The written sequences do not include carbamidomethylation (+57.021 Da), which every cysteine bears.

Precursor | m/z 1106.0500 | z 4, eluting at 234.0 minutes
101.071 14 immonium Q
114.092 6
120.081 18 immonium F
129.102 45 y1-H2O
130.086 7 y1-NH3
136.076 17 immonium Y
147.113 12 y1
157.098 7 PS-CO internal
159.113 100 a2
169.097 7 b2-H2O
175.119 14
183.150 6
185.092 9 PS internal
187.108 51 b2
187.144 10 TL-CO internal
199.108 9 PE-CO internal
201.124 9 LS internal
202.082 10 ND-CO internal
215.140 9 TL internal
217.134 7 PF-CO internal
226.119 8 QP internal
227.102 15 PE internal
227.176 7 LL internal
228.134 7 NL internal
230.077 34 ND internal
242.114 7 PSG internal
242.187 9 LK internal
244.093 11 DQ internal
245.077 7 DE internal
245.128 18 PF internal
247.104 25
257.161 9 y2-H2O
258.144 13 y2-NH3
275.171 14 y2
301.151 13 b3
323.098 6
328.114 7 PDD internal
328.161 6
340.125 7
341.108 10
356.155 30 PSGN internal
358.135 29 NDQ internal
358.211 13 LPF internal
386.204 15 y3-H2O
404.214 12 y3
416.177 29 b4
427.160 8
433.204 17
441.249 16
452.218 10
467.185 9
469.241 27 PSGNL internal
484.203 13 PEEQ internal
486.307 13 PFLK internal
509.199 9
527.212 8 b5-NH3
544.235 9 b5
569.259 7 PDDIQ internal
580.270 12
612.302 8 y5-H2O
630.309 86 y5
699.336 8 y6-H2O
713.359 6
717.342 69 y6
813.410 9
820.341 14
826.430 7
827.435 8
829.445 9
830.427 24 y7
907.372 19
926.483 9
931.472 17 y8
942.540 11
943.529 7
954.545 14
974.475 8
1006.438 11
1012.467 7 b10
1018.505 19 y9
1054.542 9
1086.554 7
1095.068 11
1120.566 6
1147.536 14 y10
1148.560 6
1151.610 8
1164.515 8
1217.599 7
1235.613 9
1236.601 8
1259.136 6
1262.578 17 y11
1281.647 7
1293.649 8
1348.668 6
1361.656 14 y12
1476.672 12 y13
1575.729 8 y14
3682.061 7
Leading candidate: SVNDQPSGNLPFLKPDDIQYFDKLLVDVDESTLSPEEQK as its M+1 isotope
Chance of being right: 0.90
PTMs: none | Chemical formula: C196H303N47O69 | Protein: Splicing factor 3B subunit 1 (SF3B1, O75533) | Residues: 455-493 | Stretches of unproven order: S1-V2, P6-L10, P11-L25, P35-E36

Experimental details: Sample: Homo sapiens. The digest was prepared with trypsin. Peptides were fragmented with HCD.